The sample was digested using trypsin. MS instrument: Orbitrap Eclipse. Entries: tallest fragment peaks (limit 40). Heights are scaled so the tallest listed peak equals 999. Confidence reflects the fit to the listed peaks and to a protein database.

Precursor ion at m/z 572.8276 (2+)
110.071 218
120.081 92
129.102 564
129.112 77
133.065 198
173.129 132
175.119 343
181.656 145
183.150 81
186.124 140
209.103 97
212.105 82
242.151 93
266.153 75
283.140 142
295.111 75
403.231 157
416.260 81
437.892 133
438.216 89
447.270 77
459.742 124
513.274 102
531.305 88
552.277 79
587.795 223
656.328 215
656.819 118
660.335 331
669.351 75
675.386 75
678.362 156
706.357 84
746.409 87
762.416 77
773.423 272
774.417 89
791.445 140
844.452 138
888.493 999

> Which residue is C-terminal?
R, arginine.

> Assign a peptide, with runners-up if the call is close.
AGKPLFDQLR
Est. probability: 99%

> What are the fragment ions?
120.081 immonium F, 129.112 immonium R, 175.119 y1, 416.260 y3, 513.274 y4-H2O, 660.335 y5-H2O, 678.362 y5, 773.423 y6-H2O, 774.417 y6-NH3, 791.445 y6, 888.493 y7

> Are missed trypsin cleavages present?
There are none.